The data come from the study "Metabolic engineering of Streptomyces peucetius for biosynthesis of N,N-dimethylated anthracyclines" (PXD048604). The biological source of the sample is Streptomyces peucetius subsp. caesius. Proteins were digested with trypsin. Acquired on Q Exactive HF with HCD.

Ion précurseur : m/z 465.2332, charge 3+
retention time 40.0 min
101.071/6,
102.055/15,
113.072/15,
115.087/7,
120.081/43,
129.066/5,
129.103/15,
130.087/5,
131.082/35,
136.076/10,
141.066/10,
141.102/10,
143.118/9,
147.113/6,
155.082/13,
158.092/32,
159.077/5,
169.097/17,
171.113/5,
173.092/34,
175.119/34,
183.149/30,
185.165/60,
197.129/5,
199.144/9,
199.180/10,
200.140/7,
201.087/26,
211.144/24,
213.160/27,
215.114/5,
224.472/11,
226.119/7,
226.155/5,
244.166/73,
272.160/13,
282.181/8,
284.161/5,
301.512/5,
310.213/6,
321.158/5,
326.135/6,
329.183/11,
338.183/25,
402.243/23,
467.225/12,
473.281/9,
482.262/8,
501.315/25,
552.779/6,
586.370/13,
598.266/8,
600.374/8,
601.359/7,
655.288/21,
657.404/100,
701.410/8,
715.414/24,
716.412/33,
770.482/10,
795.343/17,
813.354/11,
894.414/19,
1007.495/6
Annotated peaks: 175.119 = y_1 +R | 338.183 = y_2 +Y | 467.225 = y_3 +E | 598.266 = y_4 +M | 655.288 = y_5 +G | 813.354 = y_7 +GT | 201.087 = b_2 +AE | 482.262 = b_5 +APL | 158.092 = y_1-NH3 | 321.158 = y_2-NH3 | 795.343 = y_7-H2O | 894.414 = y_8-H2O | 1007.495 = y_9-H2O | 552.779 = y_10-H2O^2+ | 173.092 = a_2 | 282.181 = internal APL | 310.213 = internal PLV | 102.055 = imm E | 136.076 = imm Y
Call: AEAPLVGTGMEYR [confident]
Modifications: none | Precursor mass error: +5.0 ppm | Cleavages seen: 8 of 12 | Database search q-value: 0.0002 | Protein's organism: Streptomyces peucetius | Observed mass: 1392.678 Da | Order taken from the database: A1-E2, A3-L5, G7-T8